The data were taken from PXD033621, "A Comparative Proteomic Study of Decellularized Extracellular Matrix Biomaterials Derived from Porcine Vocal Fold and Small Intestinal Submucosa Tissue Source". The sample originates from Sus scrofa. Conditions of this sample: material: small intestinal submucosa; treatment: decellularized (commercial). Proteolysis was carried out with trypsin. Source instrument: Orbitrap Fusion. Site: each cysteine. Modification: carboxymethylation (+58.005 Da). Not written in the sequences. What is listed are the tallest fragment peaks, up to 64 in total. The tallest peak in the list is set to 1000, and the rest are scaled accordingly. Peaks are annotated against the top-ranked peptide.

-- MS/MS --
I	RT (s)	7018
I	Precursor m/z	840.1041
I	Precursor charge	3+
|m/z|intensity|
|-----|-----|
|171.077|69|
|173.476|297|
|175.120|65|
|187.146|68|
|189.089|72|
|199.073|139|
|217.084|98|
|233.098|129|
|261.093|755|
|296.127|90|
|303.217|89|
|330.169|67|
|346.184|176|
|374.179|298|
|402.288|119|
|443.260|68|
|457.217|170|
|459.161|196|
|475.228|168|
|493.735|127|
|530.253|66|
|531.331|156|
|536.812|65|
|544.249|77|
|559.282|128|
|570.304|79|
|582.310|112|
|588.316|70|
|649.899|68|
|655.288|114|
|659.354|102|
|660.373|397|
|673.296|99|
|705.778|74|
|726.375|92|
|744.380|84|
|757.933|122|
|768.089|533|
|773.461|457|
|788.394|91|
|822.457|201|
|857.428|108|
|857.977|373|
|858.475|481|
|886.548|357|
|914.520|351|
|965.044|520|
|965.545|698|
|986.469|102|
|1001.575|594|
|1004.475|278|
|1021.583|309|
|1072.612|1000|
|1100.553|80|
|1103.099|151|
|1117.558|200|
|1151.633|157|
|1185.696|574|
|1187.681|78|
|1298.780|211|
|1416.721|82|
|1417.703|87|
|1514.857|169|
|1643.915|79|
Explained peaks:
189.089	a2
199.073	b2-H2O
217.084	b2
233.098	int PM[+31.9898]-CO
261.093	int PM[+31.9898]
296.127	b3-H2O
303.217	y2
330.169	int SEL
374.179	int PM[+31.9898]I
402.288	y3
459.161	b4-H2O
475.228	int PM[+31.9898]IT
531.331	y4
536.812	y9^2+
588.316	int PM[+31.9898]ITL
649.899	y11^2+
659.354	int PM[+31.9898]ITLA
660.373	y5
673.296	b6-H2O
757.933	y13^2+
768.089	y20^3+
773.461	y6
822.457	y14^2+
857.428	b8-H2O
857.977	y15^2+
858.475	y15^2+ iso1
886.548	y7
914.520	y16^2+
965.044	y17^2+
965.545	y17^2+ iso1
986.469	b9-H2O
1001.575	y8
1004.475	b9
1021.583	y18^2+
1072.612	y9
1103.099	y19^2+
1151.633	y20^2+
1185.696	y10
1298.780	y11
1514.857	y13
1643.915	y14
Likeliest peptide: ESPM[+31.9898]ITLAESELLADILEEVRK
How sure: 0.90
Modifications: dioxidation on M4
Elemental formula: C108H184N26O40S
Theoretical neutral mass: 2517.2884 Da
Precursor error: +0.8 ppm
Share of listed intensity explained: 82%
Cleavages seen: 18 of 21
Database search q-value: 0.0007
Measured neutral mass: 2517.290 Da